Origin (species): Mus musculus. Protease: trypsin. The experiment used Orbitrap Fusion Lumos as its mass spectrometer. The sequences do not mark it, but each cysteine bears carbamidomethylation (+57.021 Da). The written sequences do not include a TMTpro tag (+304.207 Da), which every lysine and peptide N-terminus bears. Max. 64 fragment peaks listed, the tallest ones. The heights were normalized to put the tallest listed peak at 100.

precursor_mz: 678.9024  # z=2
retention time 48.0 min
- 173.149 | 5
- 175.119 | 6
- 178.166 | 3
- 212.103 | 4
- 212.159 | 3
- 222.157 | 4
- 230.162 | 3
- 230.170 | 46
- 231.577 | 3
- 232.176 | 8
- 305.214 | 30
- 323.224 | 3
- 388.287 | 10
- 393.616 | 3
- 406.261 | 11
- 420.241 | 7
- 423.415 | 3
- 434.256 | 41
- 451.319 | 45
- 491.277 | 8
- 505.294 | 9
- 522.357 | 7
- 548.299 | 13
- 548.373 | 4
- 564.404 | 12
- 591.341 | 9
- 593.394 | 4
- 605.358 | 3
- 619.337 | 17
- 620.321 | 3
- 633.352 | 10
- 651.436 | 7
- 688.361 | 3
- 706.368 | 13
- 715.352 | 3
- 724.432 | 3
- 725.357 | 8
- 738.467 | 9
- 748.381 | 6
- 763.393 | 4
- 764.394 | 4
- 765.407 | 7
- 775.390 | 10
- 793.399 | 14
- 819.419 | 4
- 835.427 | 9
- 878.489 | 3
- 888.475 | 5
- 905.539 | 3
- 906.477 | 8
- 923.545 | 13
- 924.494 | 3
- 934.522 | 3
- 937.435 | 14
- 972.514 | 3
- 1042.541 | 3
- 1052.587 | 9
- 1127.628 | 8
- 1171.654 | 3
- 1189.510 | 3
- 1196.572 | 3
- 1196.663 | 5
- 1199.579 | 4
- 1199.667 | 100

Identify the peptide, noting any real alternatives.
EGGASSLK [secure, 99%]

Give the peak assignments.
cleaved tag	305.214
a1	406.261
b1	434.256
y1	451.319
b2	491.277
b3	548.299
y2	564.404
a4	591.341
b4	619.337
y3	651.436
b5-H2O	688.361
b5	706.368
y4	738.467
a6	765.407
b6-H2O	775.390
b6	793.399
a7	878.489
b7-H2O	888.475
y7-H2O	905.539
b7	906.477
y7	923.545

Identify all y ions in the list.
y1, y2, y3, y4 and y7.